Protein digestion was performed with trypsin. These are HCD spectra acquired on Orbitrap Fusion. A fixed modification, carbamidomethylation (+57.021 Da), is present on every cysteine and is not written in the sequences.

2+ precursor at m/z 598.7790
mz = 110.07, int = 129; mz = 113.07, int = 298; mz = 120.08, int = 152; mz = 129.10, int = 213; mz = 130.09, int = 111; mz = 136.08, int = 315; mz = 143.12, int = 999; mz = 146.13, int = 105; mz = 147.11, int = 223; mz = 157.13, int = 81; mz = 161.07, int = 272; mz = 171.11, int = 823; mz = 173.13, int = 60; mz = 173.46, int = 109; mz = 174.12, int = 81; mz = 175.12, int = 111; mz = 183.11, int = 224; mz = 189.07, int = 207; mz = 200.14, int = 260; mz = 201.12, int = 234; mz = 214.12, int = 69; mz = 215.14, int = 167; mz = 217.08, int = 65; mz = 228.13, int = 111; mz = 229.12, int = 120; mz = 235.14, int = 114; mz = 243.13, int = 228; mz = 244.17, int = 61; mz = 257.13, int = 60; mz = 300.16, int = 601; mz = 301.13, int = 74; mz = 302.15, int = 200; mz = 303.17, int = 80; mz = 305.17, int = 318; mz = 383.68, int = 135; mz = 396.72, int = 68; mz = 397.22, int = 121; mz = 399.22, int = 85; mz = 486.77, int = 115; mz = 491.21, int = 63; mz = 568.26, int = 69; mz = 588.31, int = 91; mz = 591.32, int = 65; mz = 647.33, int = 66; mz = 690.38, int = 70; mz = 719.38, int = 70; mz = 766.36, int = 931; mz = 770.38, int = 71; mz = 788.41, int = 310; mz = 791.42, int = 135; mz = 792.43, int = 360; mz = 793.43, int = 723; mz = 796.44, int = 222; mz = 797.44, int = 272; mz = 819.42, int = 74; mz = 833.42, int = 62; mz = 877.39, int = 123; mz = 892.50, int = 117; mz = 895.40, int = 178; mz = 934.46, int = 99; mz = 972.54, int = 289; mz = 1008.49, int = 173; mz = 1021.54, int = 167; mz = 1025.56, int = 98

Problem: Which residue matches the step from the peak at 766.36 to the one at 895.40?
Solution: Peak-to-peak difference 129.04; matches glutamate (E), residue mass 129.04.

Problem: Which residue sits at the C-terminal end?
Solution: Residue: lysine (K).

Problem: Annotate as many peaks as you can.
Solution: y1 = 147.11 | y4 = 568.26 | y6 = 766.36 | y6²⁺ = 383.68 | y7 = 895.40 | y8 = 1008.49 | b2 = 189.07 | b3 = 302.15 | y1-H2O = 129.10 | y1-NH3 = 130.09 | y7-H2O = 877.39 | a2 = 161.07 | internal EPTY = 491.21 | immonium Y = 136.08

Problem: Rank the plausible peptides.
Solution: GMLEPTYEEK (confidence 99%)